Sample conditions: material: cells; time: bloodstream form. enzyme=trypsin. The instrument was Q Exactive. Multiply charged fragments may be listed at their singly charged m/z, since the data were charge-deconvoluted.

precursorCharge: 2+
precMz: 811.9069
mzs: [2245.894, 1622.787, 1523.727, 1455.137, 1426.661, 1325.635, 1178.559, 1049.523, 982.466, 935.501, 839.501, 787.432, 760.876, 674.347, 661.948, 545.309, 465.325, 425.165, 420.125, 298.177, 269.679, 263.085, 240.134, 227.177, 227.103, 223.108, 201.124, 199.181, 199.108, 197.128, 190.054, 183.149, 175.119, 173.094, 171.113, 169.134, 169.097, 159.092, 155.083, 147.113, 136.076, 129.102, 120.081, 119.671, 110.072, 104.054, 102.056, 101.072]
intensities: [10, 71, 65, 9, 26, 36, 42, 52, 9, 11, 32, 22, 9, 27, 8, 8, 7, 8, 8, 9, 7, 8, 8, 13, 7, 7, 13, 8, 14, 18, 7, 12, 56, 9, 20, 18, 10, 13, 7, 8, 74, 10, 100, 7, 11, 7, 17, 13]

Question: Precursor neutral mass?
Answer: First m/z − 1.00728, then × 2: 1621.799 Da.

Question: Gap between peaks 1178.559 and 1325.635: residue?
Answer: They sit 147.076 apart, and that matches phenylalanine (F) (residue mass 147.068).

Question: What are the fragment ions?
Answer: y(1) at 175.119, y(4) at 545.309, y(5) at 674.347, y(6) at 787.432, y(8) at 1049.523, y(9) at 1178.559, y(10) at 1325.635, y(11) at 1426.661, y(12) at 1523.727, b(2) at 197.128, b(3) at 298.177, a(2) at 169.134, internal PT-CO at 171.113, internal PT at 199.108, immonium Q at 101.072, immonium E at 102.056, immonium F at 120.081

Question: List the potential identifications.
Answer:
* VPTFEDFLEQLER, probability 99%

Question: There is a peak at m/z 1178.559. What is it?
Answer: At m/z 1178.559: y(9), corresponding to the last 9 residues (EDFLEQLER), charge 1+.

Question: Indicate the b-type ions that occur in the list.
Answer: b2 and b3.

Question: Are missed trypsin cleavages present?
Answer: None were missed.